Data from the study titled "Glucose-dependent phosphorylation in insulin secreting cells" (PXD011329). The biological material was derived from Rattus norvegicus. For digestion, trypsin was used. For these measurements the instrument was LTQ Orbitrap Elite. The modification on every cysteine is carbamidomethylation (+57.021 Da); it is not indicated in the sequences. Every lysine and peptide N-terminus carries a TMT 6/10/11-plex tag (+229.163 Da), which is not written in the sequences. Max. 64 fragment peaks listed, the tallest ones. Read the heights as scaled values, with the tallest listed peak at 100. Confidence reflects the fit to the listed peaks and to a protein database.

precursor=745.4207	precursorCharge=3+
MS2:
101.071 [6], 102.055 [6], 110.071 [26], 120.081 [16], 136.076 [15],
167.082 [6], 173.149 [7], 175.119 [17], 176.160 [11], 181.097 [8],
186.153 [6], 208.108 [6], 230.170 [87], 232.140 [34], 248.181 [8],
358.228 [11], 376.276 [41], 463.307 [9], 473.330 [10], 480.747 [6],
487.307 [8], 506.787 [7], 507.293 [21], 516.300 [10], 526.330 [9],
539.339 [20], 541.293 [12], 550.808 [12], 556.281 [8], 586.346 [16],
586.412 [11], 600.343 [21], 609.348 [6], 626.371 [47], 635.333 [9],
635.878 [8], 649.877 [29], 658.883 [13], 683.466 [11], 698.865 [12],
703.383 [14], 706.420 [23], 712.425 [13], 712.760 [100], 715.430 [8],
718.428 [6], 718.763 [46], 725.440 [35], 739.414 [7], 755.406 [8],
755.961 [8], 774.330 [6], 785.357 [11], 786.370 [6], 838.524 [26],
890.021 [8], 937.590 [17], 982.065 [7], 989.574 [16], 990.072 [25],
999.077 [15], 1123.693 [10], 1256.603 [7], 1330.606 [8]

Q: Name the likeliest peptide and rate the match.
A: QNS(+79.97)KDSVVLVSYK, 99%

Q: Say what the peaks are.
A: y(1) 376.28, y(2) 539.34, y(3) 626.37, y(4) 725.44, y(5) 838.52, y(6) 937.59, y(8) 1123.69, b(1) 358.23, b(5)++ 556.28, b(8)++ 698.87, b(9)++ 755.41, y(3)-NH3 609.35, y(12)-H3PO4++ 890.02, b(3)-H3PO4 541.29, b(5)-H3PO4++ 507.29, b(6)-H3PO4++ 550.81, b(7)-H3PO4++ 600.34, b(8)-H3PO4++ 649.88, b(9)-H3PO4++ 706.42, b(10)-H3PO4++ 755.96, prec-H3PO4+++ 712.76, prec-H2O+++ 739.41, immonium Q 101.07, immonium Y 136.08, intact tag 230.17

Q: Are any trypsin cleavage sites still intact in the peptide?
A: 1 missed, following K4.